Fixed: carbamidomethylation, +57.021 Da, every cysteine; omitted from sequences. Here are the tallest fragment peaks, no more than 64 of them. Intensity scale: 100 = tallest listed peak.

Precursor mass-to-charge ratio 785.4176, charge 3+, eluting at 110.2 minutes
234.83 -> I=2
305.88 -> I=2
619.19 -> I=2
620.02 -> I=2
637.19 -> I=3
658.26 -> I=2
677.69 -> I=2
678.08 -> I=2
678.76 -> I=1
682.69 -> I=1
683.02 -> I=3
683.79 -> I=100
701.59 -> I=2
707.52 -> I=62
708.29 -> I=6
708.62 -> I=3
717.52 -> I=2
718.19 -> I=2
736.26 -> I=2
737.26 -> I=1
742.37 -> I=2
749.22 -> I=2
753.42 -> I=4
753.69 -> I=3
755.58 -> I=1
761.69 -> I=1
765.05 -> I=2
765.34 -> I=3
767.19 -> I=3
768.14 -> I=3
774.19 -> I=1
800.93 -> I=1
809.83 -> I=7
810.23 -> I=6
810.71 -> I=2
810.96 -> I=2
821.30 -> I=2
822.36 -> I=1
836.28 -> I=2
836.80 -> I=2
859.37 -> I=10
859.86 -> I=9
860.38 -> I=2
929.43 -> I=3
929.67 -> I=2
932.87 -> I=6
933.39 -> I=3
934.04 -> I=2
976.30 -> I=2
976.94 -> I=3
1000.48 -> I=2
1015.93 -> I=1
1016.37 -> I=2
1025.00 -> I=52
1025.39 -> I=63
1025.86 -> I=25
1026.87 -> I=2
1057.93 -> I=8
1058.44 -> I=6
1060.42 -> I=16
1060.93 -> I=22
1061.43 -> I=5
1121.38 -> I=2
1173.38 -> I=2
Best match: AYAPSFVLNCLTATVASVVDKK
Probability: 0.90
Also possible: none
Elemental formula: C106H172N26O32S
Monoisotopic mass: 2353.2352 Da
Precursor error: -1.8 ppm
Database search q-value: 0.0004
Neutral mass: 2353.231 Da
Order taken from the database: A1-Y2, P4-F6, N9-K22
Interpreted peaks: y19+++ (683.79); y19++ (1025.39); y20+++ (707.52); y20++ (1060.93); y16++ (859.37); y15++ (810.23); y14++ (753.42); b6 (637.19)

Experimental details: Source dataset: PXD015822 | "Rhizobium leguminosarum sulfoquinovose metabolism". This sample is of Rhizobium cf. leguminosarum origin. The sample: material: whole cell lysate; treatment: sulfoquinovose. Peptides were generated by digestion with trypsin. Instrument used: LTQ Orbitrap Elite. Fragmentation used: CID. The fragment scans are low resolution (about ±0.5 m/z).